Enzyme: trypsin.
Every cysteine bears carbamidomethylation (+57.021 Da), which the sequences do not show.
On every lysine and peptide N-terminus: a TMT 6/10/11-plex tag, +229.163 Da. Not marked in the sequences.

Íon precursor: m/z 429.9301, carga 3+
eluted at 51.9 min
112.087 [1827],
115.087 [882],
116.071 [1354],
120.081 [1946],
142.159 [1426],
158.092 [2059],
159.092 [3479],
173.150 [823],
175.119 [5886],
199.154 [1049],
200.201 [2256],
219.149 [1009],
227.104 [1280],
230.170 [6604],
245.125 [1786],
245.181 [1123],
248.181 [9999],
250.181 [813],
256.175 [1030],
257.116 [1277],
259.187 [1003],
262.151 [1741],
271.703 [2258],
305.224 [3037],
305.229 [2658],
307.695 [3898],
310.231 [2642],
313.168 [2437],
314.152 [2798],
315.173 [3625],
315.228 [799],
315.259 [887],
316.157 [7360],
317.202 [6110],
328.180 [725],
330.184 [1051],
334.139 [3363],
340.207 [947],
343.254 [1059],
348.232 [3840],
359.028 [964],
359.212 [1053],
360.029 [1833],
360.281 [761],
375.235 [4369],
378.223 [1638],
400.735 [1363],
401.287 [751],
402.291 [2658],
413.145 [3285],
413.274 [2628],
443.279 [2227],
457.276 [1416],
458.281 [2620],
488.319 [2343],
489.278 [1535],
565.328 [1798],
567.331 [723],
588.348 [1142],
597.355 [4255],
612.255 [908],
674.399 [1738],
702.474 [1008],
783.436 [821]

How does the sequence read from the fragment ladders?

Since the precursor at m/z 429.9301 has charge 3+, its neutral mass is 1286.768 Da.

y series, reading in from the C-terminus, initial value water plus a proton (19.018):
y1 175.119: +156.101 = R
y2 262.151: +87.032 = S
y3 375.235: +113.084 = L/I
y4 488.319: +113.084 = L/I
y5 674.399: +186.080 = W
MH+ exceeds the last y ion by 613.38, corresponding to a gap of unknown composition

Putting the steps together: [613.38 Da]WLLSR. This is not a full sequence. Mass does not tell L from I, so L stands for either.

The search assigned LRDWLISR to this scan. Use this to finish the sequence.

The gap of 613.38 is (tmt)-LRD, calculated 613.375.
Total: 1286.766 Da calculated, 1286.768 Da from the precursor.

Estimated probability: 0.99
Fragment matches: imm R-NH3 = 112.087, y1-NH3 = 158.092, imm W = 159.092, y1 = 175.119, tag ion = 230.170, y2-NH3 = 245.125, b2++ = 250.181, y2 = 262.151, b3++ = 307.695, a1 = 315.259, b1 = 343.254, y3 = 375.235, b4++ = 400.735, b5++ = 457.276, y4 = 488.319, b3-NH3 = 597.355, y5 = 674.399, b4-NH3 = 783.436